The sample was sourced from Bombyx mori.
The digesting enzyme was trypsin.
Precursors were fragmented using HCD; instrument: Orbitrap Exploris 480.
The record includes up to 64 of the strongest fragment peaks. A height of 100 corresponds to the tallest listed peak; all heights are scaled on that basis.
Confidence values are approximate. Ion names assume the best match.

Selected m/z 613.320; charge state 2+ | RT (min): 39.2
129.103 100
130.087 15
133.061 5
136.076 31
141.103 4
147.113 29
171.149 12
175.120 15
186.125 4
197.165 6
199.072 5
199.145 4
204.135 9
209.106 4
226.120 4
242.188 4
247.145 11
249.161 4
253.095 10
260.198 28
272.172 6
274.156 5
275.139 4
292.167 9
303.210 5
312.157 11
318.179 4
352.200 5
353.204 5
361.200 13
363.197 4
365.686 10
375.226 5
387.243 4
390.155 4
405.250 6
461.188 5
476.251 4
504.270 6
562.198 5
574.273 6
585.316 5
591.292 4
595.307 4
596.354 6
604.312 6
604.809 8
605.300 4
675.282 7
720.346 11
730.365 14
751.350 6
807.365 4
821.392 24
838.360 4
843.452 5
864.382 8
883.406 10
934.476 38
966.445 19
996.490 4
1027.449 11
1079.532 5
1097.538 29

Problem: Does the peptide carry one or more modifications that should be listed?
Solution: The answer is no.

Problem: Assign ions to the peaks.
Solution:
* 147.113 = y1
* 260.198 = y2
* 375.226 = y3
* 504.270 = y4
* 720.346 = y6
* 821.392 = y7
* 934.476 = y8
* 1097.538 = y9
* 292.167 = b2
* 405.250 = b3
* 966.445 = b8
* 1079.532 = b9
* 129.103 = y1-H2O
* 130.087 = y1-NH3
* 242.188 = y2-H2O
* 274.156 = b2-H2O
* 275.139 = b2-NH3
* 387.243 = b3-H2O
* 604.312 = prec-H2O^2
* 604.809 = prec-NH3^2
* 136.076 = imm(Y)

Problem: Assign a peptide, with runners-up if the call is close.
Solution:
  KYLTSEEDLK: near certain